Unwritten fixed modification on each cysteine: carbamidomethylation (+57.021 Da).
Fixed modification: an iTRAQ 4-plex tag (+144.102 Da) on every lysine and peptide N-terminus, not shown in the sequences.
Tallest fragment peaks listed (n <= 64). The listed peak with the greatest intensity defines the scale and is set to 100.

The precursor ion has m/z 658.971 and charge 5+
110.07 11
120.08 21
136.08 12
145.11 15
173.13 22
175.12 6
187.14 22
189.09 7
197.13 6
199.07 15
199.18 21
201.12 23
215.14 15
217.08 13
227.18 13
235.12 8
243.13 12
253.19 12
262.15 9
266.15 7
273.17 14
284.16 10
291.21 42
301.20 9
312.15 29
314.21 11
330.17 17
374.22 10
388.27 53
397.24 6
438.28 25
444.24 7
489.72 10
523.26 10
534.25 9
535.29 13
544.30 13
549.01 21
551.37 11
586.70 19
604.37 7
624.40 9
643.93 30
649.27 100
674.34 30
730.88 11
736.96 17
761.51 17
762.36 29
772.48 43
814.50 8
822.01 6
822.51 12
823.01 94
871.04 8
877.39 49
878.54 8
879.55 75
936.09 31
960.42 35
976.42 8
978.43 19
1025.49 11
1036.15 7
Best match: QTCDLDTLESLLLTAADRPKPLLFK
Assignment confidence: 99%
Calculated monoisotopic mass: 3289.8321 Da | Matched intensity: 77% | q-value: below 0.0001 | Protein match: UDP-glucose:glycoprotein glucosyltransferase 1 (Uggt1, Q6P5E4) | Position in protein: 157-181 | Neutral mass: 3289.819 Da
Annotated peaks:
immonium F	120.08
whole tag	145.11
int(SL-28)	173.13
int(TL-28)	187.14
int(DT-28)	189.09
int(TL-18)	197.13
int(DT-18)	199.07
int(LL-28)	199.18
int(SL)	201.12
int(TL)	215.14
int(DT)	217.08
int(LL)	227.18
int(LE)	243.13
b1	273.17
y1	291.21
int(LDT-18)	312.15
int(SLL)	314.21
int(LDT)	330.17
b2	374.22
y2	438.28
b3	534.25
y12^3	549.01
y3	551.37
y13^3	586.70
y14^3	624.40
y8^2	643.93
b4	649.27
y10^2	736.96
y5	761.51
b5	762.36
y11^2	772.48
y12-17^2	814.50
y12^2	823.01
y13-17^2	871.04
b6	877.39
y13^2	879.55
y14^2	936.09
b7-18	960.42
b7	978.43
y16^2	1036.15

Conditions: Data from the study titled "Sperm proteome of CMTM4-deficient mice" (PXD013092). The sample originates from Mus musculus. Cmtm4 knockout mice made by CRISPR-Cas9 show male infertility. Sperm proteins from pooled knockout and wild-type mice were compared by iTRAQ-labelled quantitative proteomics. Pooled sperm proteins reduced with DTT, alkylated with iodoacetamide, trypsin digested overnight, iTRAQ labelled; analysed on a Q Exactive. Conditions of this sample: material: sperm; itraq mix: Cmtm4 knockout and wild type. Digested with trypsin. MS instrument: Q Exactive.